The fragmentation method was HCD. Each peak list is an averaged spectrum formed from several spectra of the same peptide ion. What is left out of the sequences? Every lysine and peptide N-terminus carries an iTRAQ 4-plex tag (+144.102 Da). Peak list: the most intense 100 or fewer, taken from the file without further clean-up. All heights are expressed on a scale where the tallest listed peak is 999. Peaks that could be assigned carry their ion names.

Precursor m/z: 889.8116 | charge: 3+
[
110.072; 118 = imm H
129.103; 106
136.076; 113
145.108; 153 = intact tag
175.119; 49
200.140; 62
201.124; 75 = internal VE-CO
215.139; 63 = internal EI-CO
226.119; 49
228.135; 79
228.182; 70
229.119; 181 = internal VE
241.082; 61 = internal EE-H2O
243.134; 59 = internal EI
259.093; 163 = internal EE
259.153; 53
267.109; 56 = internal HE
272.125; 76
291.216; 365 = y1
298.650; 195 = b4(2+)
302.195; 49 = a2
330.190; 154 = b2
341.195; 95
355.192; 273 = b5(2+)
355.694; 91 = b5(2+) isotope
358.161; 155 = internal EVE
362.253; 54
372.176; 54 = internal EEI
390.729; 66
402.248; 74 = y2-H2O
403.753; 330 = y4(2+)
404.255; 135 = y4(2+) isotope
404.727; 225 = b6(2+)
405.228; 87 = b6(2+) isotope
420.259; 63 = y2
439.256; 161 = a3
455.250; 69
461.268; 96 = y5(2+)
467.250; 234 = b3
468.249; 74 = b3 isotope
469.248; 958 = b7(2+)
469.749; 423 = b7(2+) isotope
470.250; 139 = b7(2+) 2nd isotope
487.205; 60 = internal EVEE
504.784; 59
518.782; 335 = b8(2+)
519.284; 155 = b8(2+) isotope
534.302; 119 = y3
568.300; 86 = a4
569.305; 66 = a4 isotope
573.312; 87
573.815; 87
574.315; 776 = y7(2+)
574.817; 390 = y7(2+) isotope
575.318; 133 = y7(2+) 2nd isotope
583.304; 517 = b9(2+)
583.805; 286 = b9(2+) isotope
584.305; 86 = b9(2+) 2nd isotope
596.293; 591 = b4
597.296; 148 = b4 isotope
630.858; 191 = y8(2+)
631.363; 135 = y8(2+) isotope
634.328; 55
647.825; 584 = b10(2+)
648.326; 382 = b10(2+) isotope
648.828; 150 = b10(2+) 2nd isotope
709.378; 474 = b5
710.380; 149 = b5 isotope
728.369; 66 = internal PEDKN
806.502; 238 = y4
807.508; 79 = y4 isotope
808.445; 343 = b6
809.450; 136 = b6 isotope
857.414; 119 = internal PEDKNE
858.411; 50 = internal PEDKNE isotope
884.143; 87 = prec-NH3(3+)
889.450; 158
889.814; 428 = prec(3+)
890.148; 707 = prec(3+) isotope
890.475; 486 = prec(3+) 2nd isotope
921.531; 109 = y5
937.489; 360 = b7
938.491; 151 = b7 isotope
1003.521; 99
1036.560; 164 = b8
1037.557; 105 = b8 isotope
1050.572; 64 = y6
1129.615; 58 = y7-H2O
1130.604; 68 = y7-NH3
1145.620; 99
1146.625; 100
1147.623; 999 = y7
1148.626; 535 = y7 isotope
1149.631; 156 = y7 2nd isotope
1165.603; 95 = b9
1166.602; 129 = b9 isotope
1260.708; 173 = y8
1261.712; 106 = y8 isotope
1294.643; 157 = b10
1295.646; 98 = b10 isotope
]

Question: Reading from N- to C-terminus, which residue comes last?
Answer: Lysine, i.e. K.

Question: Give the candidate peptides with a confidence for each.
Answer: GQHEIVEVEEILPEDKNEK (99%)

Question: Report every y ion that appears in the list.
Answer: y1, y2, y3, y4, y5, y6, y7 and y8.

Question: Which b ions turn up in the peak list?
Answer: b2, b3, b4, b5, b6, b7, b8, b9 and b10.

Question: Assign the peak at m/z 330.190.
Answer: m/z 330.190 is b2: the first 2 residues (GQ), charge 1+.